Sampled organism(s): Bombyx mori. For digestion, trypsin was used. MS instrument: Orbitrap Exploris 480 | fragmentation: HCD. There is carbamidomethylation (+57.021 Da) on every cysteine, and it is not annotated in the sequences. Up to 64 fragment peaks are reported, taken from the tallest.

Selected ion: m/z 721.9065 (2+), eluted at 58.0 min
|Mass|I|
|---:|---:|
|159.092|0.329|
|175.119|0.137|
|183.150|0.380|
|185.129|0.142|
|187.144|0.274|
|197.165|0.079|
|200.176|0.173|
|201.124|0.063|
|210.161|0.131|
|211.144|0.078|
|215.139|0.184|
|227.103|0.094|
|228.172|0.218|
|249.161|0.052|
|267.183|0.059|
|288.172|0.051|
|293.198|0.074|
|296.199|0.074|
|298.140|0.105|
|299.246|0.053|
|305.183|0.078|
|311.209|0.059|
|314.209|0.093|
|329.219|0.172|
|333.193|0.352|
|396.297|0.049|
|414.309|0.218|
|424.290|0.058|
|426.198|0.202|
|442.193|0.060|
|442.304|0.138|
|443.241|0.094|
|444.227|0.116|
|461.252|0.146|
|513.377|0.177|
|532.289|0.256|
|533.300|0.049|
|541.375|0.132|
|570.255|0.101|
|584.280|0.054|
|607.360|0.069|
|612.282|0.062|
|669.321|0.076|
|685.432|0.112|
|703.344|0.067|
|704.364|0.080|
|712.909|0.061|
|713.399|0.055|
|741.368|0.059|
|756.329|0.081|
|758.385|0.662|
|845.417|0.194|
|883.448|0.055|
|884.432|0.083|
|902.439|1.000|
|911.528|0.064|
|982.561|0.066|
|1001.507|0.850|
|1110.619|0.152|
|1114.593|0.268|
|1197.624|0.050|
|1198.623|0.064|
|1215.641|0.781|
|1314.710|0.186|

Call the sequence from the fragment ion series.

The precursor ion (m/z 721.9065, charge 2+) has a neutral mass of 1441.798 Da.

y series read C-terminus first; origin at water plus a proton (19.018):
y2 333.193: +314.175 = a gap consistent with K + W
y3 461.252: +128.059 = Q
y4 532.289: +71.037 = A
y6 758.385: +226.096 = a gap consistent with E + P
y7 845.417: +87.032 = S
y8 902.439: +57.022 = G
y9 1001.507: +99.068 = V
y10 1114.593: +113.086 = L/I
y11 1215.641: +101.048 = T
y12 1314.710: +99.069 = V
Step from the last y ion to MH+: 128.10 = K

b ions read from the N-terminal end; the starting point is a proton (1.007):
b2 228.172: +227.165 = a gap consistent with K + V
b3 329.219: +101.047 = T
b4 442.304: +113.085 = L/I
b5 541.375: +99.071 = V
b7 685.432: +144.057 = a gap consistent with G + S
b9 911.528: +226.096 = a gap consistent with E + P
b10 982.561: +71.033 = A
b11 1110.619: +128.058 = Q
From the last b ion up to MH+ less water: 314.18 = a gap consistent with K + W

Result: KVTLVGS(226.096 Da)AQ(314.175 Da), incomplete where a mass is shown. Read L as L or I.

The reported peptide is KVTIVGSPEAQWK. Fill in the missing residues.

Gap 226.096 -> PE (226.095)
Gap 314.175 -> WK (314.174)
Its calculated mass is 1441.793 Da, and the precursor gives 1441.798.

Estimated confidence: 99%
Fragment ions:
333.193	y2
461.252	y3
532.289	y4
758.385	y6
845.417	y7
902.439	y8
1001.507	y9
1114.593	y10
1215.641	y11
1314.710	y12
228.172	b2
329.219	b3
442.304	b4
541.375	b5
685.432	b7
911.528	b9
982.561	b10
1110.619	b11
443.241	y3-H2O
444.227	y3-NH3
884.432	y8-H2O
1197.624	y11-H2O
1198.623	y11-NH3
210.161	b2-H2O
211.144	b2-NH3
311.209	b3-H2O
424.290	b4-H2O
200.176	a2
414.309	a4
513.377	a5
713.399	precursor-NH3²⁺
187.144	int(TI-CO)
201.124	int(VT)
215.139	int(TI)
227.103	int(PE)
296.199	int(VTI-H2O)
298.140	int(PEA)
314.209	int(VTI)
426.198	int(PEAQ)
612.282	int(PEAQW)
159.092	imm. W